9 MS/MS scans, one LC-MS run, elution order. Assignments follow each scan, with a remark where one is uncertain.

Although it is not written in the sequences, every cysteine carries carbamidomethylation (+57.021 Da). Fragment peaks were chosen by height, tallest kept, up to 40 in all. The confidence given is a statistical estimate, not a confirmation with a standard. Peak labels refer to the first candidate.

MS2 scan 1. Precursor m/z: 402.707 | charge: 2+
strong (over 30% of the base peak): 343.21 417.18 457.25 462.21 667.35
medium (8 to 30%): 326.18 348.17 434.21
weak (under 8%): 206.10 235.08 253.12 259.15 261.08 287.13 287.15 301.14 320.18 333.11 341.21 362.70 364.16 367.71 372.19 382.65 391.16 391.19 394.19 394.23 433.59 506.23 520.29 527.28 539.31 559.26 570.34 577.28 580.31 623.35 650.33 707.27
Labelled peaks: nothing assigned
Best match: no peptide assigned

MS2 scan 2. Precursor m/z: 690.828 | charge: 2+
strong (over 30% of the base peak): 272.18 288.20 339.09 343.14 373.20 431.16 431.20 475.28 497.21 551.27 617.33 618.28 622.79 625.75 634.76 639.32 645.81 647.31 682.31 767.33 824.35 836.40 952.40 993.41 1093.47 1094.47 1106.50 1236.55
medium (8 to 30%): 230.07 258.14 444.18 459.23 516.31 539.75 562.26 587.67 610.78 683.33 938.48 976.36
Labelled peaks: nothing assigned
Best match: unidentified

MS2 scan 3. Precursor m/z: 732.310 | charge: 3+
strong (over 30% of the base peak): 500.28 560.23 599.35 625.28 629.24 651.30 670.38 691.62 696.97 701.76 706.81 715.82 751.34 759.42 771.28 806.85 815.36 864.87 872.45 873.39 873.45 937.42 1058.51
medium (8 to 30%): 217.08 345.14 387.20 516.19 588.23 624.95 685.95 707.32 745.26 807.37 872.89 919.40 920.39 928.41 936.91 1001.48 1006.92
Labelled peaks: nothing assigned
Best match: no reliable match

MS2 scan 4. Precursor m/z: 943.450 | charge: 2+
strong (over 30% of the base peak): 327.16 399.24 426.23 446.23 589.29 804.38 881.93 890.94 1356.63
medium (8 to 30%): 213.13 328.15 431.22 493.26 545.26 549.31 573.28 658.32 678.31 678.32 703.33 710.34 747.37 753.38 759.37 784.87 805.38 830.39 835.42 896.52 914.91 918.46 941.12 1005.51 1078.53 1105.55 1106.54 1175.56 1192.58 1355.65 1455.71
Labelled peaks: nothing assigned
Best match: not identified

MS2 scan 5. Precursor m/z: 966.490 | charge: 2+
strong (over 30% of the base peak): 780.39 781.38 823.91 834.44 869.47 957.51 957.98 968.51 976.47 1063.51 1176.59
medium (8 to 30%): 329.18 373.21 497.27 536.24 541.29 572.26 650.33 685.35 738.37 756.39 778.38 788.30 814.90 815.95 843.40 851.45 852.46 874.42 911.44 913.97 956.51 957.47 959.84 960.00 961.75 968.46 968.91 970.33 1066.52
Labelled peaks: nothing assigned
Best match: not identified

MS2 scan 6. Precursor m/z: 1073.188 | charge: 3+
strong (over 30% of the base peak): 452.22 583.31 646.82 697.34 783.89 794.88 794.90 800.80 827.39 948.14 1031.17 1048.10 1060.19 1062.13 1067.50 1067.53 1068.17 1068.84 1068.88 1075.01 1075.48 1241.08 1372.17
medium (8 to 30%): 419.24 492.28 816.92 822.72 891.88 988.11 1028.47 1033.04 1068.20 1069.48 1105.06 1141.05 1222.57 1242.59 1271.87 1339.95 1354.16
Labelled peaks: nothing assigned
Best match: no peptide assigned

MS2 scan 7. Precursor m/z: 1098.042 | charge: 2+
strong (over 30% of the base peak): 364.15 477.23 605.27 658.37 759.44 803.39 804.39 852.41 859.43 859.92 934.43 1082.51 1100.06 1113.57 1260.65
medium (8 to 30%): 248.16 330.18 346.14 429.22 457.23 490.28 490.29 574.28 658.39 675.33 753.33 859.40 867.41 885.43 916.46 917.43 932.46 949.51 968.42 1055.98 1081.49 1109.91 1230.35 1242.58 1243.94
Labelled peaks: nothing assigned
Best match: no peptide assigned

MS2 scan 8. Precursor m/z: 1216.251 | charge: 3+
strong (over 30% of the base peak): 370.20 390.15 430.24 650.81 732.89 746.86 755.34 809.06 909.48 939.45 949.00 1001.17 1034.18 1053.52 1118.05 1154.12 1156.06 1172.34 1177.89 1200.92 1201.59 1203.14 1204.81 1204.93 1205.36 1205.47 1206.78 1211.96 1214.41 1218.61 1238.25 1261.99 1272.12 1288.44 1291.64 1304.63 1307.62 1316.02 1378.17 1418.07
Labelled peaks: nothing assigned
Best match: none found

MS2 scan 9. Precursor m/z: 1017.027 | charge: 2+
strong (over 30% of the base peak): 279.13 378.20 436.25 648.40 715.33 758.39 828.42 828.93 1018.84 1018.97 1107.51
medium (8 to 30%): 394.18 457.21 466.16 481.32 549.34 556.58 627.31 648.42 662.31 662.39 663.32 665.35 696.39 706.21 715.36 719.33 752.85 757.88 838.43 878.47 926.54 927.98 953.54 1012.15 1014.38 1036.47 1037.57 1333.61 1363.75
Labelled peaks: nothing assigned
Best match: none found

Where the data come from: Sample species: Homo sapiens. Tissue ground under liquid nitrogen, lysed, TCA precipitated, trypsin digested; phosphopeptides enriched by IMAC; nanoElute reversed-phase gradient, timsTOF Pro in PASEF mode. The sample: material: esophagogastric junction tissue. For digestion, trypsin was used.